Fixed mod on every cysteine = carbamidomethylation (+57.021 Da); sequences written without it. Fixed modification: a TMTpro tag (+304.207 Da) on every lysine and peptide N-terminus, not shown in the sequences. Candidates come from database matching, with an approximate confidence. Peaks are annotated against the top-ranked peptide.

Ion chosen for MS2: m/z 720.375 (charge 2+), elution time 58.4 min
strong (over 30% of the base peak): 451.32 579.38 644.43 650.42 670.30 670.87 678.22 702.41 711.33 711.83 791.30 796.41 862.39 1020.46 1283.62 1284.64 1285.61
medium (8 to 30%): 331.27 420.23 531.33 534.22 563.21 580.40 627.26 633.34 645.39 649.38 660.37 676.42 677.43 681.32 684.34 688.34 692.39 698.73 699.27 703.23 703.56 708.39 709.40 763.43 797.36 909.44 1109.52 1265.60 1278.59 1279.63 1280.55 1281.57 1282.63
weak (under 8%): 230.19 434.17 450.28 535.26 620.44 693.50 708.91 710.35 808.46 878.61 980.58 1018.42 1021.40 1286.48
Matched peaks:
| m/z | ion |
|---|---|
| 331.27 | y3 +GVR |
| 531.33 | y5 +AE |
| 644.43 | y6 +I |
| 1020.46 | y9 +NFD |
| 420.23 | b1 +D |
| 534.22 | b2 +N |
| 681.32 | b3 +F |
| 796.41 | b4 +D |
| 909.44 | b5 +I |
| 980.58 | b6 +A |
| 1109.52 | b7 +E |
| 1265.60 | b9 +GV |
| 627.26 | y6-NH3 |
| 711.83 | p-H2O++ |
| 645.39 | y6 isotope |
| 797.36 | b4 isotope |
| 1021.40 | y9 isotope |
First choice: DNFDIAEGVR
How sure: 0.99
Other candidates: none found
PTMs: only the fixed ones; Calculated monoisotopic mass: 1438.7377 Da; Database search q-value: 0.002; From protein: 2'-5'-oligoadenylate synthase 2 (OAS2, P29728); Residues: 240-249; Organism: Homo sapiens

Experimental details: The sample analysed here came from Homo sapiens. Ramos cells treated with competitors (50 µM, 3 h) then alkyne probes (10 µM, 1 h); lysate click-conjugated to biotin-azide, streptavidin-enriched, on-bead trypsin digest, TMT labelled, fractionated; C18 nanoLC, Orbitrap MS3-based TMT quantification. Proteolytic enzyme: trypsin. The spectra were recorded with CID fragmentation. Low-resolution MS/MS; allow 0.5 m/z on fragment masses.